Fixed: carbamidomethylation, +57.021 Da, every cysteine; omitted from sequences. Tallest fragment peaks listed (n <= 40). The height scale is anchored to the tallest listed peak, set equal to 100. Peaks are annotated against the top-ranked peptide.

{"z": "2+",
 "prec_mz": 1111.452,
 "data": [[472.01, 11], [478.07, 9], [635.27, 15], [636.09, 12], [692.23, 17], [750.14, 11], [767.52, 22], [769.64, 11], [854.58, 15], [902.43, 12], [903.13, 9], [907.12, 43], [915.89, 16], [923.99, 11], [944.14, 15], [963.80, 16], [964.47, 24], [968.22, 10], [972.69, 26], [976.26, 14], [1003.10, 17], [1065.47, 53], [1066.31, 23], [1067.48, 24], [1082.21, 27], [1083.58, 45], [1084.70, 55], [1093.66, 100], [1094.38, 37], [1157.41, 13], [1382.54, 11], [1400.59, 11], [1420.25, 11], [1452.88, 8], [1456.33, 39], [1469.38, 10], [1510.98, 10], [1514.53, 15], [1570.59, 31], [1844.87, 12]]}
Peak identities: 767.52 (y9+), 854.58 (y10+), 968.22 (y12+), 1065.47 (y13+), 1456.33 (y17+), 1570.59 (y19+), 923.99 (y21++), 1157.41 (b12+), 1382.54 (y16-NH3+), 472.01 (b5-NH3+), 692.23 (b7-NH3+), 1082.21 (b11-H2O+), 635.27 (b6-NH3+ or y7-H2O+), 1066.31 (y13+ 13C)
Suggested sequence: NM(ox)GGP(ox)YGGGNYGPGGSGGSGGYGGR (25%)

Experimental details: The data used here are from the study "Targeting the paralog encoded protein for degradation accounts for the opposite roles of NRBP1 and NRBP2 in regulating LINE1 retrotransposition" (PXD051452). The sample analysed here came from Homo sapiens. Sample details: strain: MCF-7; material: cells; extract: immunoprecipitate, in-gel trypsin digest. The digestion used trypsin. Fragment masses are of low resolution, good to about 0.5 m/z.